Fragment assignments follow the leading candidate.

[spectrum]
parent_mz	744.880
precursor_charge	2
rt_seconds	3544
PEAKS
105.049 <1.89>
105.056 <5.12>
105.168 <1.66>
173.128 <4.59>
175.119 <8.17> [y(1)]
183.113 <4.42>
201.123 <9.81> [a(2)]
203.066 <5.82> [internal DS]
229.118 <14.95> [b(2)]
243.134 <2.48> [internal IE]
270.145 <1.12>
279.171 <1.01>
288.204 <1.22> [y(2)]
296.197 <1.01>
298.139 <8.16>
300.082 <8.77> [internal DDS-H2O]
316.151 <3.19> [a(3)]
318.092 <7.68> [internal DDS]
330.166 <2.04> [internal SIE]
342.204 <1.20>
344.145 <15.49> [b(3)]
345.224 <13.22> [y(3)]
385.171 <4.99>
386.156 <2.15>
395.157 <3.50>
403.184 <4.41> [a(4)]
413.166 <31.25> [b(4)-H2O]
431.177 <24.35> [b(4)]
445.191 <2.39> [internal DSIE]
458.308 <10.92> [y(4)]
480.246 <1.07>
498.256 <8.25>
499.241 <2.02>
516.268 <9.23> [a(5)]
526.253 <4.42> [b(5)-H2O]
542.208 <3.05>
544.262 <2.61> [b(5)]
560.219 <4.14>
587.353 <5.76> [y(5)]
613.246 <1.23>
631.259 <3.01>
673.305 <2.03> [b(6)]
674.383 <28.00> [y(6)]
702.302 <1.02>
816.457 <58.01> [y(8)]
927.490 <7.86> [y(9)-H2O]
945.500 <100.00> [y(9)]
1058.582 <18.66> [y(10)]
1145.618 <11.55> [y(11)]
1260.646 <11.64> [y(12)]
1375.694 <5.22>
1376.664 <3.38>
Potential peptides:
1. LDDSIEAASEIGIR | 0.99
Formula: C62H105N17O25
Backbone bonds with an ion: 11 of 13
Protein's organism: Paracoccus denitrificans
Residues the ladder does not order: L1-D2

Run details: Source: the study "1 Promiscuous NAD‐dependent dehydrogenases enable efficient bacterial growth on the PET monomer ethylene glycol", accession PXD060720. The analysed material came from Paracoccus denitrificans SD1. Sample details: material: cells. Proteolytic enzyme: trypsin. Run on Orbitrap Exploris 480, fragmented with HCD.